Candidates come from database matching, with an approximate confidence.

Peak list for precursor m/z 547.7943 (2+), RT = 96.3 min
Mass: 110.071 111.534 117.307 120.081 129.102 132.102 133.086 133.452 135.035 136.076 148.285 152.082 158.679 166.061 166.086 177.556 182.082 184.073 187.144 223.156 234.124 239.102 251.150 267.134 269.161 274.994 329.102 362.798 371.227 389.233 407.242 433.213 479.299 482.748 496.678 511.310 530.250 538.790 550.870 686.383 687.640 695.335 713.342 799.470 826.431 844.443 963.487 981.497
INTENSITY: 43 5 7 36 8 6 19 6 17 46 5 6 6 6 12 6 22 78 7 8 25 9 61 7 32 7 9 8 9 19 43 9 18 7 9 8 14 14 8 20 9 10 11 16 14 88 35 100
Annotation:
m/z 981.497: y8
m/z 844.443: y7
m/z 251.150: b2
m/z 110.071: imm. H
m/z 120.081: imm. F
m/z 963.487: b8
m/z 269.161: y2
m/z 479.299: y4
m/z 538.790: precursor-H2O^2
m/z 826.431: b7
m/z 713.342: b6
m/z 695.335: b6-H2O
m/z 223.156: a2
m/z 132.102: y1
Peptide call: IHSMFPLHL (secure, 99%)
Formula: C52H79N13O11S; Matched intensity: 49%; Cleavages seen: 6 of 8; Measured neutral mass: 1093.574 Da; Order not fixed by the main ion series: S3-F5

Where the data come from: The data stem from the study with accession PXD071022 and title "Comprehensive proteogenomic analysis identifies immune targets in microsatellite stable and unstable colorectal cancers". The sample originates from Homo sapiens. Experimental condition: material: primary tumor tissue (colon); clinical group: colorectal adenocarcinoma; extract: HLA class I peptides (W6/32 immunoprecipitation). There was no protease digestion in this experiment. Acquisition was done on Orbitrap Ascend.